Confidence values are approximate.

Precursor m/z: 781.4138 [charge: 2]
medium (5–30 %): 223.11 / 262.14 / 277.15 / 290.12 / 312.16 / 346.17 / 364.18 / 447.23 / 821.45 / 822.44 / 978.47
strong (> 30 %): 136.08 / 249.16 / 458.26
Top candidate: LYSTYLSYLPVDK
Certainty: fairly high, 90%
Alternatives: none found
Elemental formula: C75H112N14O22 | Calculated monoisotopic mass: 1560.8076 Da | Error: +3.5 ppm | Matched intensity: 90% | Bonds covered: 5 of 12 | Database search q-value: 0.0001 | From protein: Capsular polysaccharide biosynthesis protein Cps4K (cps4K, A0A0H2UNG2) | Taxon: Streptococcus pneumoniae | Neutral mass: 1560.813 Da
Peak annotations:
136.08  Imm-Y
249.16  a2+
262.14  y2+
277.15  b2+
312.16  internal PVD
346.17  b3-H2O+
364.18  b3+
447.23  b4-H2O+
458.26  y4+
821.45  y7+

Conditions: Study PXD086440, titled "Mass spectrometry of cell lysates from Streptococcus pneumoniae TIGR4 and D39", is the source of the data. The study covers Streptococcus pneumoniae TIGR4 and Streptococcus pneumoniae D39. Peptides were generated by digestion with trypsin. Instrument of acquisition: Q Exactive HF.